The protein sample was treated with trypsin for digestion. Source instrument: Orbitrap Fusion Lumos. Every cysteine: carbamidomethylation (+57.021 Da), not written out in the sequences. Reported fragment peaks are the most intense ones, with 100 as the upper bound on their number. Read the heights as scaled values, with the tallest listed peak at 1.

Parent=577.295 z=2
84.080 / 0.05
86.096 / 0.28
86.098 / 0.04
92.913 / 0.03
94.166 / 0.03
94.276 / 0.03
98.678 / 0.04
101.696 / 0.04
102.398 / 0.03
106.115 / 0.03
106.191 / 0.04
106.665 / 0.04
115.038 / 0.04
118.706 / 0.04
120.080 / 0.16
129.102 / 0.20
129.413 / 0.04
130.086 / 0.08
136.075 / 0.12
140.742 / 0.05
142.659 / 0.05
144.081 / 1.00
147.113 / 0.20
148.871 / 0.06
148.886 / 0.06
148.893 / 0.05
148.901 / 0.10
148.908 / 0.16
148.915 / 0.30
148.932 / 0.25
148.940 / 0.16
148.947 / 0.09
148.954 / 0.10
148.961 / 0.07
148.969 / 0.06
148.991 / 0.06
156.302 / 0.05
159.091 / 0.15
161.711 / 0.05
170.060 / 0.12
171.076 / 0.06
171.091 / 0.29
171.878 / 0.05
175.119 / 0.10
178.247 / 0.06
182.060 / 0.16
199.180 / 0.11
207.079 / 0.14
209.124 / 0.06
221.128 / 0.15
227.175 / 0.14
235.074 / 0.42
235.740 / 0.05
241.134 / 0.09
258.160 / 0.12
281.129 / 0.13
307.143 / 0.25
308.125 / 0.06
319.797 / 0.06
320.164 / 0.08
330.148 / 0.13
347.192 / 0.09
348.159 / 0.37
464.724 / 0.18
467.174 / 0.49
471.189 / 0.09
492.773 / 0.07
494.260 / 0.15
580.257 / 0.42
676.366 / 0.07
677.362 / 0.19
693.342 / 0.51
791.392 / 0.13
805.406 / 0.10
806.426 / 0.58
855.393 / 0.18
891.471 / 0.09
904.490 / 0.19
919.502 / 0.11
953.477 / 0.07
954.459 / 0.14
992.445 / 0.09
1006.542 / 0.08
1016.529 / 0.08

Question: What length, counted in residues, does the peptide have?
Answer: Residues: 9.

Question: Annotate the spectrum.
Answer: 806.426 = y6+, 693.342 = y5+, 467.174 = y3+, 580.257 = y4+, 235.074 = b2+, 348.159 = b3+, 86.096 = imm(L/I), 307.143 = y2+, 147.113 = y1+, 129.102 = y1-H2O+, 207.079 = a2+, 330.148 = b3-H2O+, 919.502 = y7+, 320.164 = a3+, 1006.542 = y8+, 130.086 = y1-NH3+, 171.076 = b2-CH4SO+, 84.080 = imm(K-NH3)

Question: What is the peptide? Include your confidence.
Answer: M[+15.9949]SLLLLCCK - 90%

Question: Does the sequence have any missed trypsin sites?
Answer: None present.